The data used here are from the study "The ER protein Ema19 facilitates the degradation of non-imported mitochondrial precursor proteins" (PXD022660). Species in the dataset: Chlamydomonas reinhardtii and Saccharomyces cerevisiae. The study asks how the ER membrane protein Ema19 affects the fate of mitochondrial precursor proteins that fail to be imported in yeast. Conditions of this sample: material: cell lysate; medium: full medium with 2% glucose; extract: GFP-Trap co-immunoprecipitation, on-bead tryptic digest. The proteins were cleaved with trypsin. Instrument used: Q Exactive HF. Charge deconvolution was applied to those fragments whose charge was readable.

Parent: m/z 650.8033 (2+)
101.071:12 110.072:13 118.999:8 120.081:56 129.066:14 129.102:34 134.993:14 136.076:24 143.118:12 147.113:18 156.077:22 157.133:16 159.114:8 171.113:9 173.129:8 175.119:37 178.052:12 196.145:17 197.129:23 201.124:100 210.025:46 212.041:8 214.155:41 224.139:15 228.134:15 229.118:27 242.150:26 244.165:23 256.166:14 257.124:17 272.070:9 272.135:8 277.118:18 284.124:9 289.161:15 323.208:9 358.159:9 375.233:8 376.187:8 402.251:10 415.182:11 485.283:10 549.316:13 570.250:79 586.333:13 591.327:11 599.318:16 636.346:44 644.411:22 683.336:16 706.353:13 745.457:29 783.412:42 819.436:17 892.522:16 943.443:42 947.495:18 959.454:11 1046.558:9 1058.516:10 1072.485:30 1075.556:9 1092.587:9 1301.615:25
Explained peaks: 175.12 y1 +R, 289.16 y2 +N, 402.25 y3 +I, 549.32 y4 +F, 636.35 y5 +S, 783.41 y6 +F, 943.44 y7 +C[Carbamidomethyl], 1072.49 y8 +E, 229.12 b2 +DI, 358.16 b3 +E, 272.14 y2-NH3, 201.12 a2, 120.08 imm F
Top hit: DIEC[Carbamidomethyl]FSFINR, 0.50; DIEC[Carbamidomethyl]FSFLNR, 0.50
Leucine and isoleucine cannot be told apart here.